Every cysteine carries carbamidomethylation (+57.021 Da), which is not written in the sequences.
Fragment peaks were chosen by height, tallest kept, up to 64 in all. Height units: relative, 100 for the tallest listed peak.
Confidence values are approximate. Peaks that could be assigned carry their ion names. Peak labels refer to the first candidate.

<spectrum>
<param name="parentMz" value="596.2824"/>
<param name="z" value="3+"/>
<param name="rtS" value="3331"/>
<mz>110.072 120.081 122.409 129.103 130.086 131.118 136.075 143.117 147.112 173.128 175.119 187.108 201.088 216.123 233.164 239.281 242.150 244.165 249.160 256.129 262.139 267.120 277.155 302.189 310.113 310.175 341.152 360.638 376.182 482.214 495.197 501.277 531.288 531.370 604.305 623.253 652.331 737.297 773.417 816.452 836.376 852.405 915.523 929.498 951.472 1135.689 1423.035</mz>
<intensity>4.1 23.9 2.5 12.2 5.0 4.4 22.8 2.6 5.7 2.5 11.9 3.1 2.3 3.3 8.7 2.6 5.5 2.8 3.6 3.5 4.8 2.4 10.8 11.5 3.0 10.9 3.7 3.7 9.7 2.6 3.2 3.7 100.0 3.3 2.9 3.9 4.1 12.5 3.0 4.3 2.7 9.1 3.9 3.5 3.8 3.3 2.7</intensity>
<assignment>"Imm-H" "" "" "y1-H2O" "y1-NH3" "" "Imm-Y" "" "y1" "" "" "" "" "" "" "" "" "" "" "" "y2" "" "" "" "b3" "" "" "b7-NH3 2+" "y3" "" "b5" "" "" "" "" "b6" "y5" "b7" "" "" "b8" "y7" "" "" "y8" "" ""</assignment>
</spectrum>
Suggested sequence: GDHNAQNVVAEYLNDK - 99%
PTMs: none | Monoisotopic mass: 1785.8282 Da | Error: -1.6 ppm | Source protein: RRM domain-containing protein (PTTT1_LOCUS4302, A0A8J9X176)

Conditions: The specimen is from Phaeodactylum tricornutum. The sample: strain: Pt1 CCMP2561; material: cells; time: 7 days. The proteins were cleaved with trypsin. The instrument in this experiment was Q Exactive HF; ions were fragmented by HCD.